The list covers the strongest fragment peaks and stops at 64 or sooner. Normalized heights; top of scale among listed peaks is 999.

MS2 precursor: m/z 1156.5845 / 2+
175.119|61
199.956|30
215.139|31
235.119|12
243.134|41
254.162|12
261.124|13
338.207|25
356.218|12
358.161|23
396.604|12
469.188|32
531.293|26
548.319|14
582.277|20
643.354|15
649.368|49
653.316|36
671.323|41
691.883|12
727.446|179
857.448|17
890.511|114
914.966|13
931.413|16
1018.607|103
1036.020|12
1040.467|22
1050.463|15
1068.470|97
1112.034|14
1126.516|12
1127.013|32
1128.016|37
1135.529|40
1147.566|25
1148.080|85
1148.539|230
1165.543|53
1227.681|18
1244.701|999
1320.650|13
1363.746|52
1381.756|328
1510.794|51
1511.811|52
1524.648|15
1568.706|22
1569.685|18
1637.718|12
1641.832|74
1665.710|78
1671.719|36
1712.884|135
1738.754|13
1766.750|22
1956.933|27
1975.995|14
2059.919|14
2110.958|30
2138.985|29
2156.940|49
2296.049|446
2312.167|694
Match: ELLEDAMEHPEKYPQLTIR
Estimated confidence: secure
Other possibilities: none in contention
Monoisotopic mass: 2311.1518 Da
Intensity explained: 70%
Observed mass: 2311.154 Da
Order not fixed by the main ion series: E1-L2, E4-D5, P10-E11, P14-I18
Labelled peaks: 1244.701 y10, 2312.167 prec, 1381.756 y11, 727.446 y6, 1712.884 y14, 890.511 y7, 1018.607 y8, 1068.470 b9, 1148.080 prec-NH3^2+, 1641.832 y13, 175.119 y1, 1363.746 y11-H2O, 1510.794 y12, 243.134 b2, 671.323 b6, 653.316 b6-H2O, 469.188 internal AMEH, 215.139 a2, 1956.933 y16, 1147.566 prec-H2O^2+, 338.207 b3-H2O, 358.161 internal LED, 1568.706 b13-NH3, 1040.467 a9, 582.277 b5-H2O, 1227.681 y10-NH3, 931.413 b8, 1050.463 b9-H2O, 261.124 internal YP, 356.218 b3, 235.119 internal HP
Another precursor seems to contribute: RPLFEFSGAC[Carbamidomethyl]PGC[Carbamidomethyl]GETPYIR, charge 2, m/z 1157.54; its peaks: 254.162 b2, 548.319 y4, 643.354 b5, 649.368 y5, 1165.543 b10, 1524.648 y14, 1665.710 b15, 1671.719 y15

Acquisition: Sample conditions: organism: Treponema phagedenis; material: cell pellet. The peptides come from proteins digested with trypsin. Measured on Q Exactive.